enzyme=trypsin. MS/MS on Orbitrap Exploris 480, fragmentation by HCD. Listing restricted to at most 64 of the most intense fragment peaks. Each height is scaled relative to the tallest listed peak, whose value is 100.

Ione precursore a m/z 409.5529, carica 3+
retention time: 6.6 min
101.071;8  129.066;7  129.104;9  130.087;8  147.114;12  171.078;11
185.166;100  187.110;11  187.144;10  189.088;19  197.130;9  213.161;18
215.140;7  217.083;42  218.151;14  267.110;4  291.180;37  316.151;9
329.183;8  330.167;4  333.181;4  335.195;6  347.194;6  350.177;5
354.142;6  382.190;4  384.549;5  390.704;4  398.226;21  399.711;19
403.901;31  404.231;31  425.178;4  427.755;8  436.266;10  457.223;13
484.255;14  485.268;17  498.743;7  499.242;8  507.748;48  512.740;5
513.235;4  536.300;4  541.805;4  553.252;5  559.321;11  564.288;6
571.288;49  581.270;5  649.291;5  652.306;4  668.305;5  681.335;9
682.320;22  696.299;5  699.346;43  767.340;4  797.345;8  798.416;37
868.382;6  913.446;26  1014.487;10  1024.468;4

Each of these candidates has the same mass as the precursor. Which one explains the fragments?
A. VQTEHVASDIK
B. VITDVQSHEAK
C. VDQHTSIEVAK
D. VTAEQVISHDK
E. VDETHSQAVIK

Answer: B

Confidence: 0.99
Interpreted peaks: 101.071 [Q immonium], 129.104 [y1-H2O], 130.087 [y1-NH3], 147.114 [y1], 185.166 [a2], 187.144 [int. IT-CO], 189.088 [int. TD-CO], 197.130 [int. IT-H2O], 213.161 [b2], 215.140 [int. IT], 217.083 [int. TD], 218.151 [y2], 267.110 [int. HE], 316.151 [int. TDV], 329.183 [y3-H2O], 330.167 [y3-NH3], 347.194 [y3], 350.177 [y6++], 354.142 [int. SHE], 390.704 [y7-H2O++], 399.711 [y7++], 425.178 [int. SHEA], 457.223 [y8++], 484.255 [y4], 498.743 [y9-H2O++], 499.242 [y9-H2O++ 13C], 507.748 [y9++], 564.288 [y10++], 571.288 [y5], 681.335 [y6-H2O], 682.320 [y6-NH3], 699.346 [y6], 798.416 [y7], 913.446 [y8], 1014.487 [y9]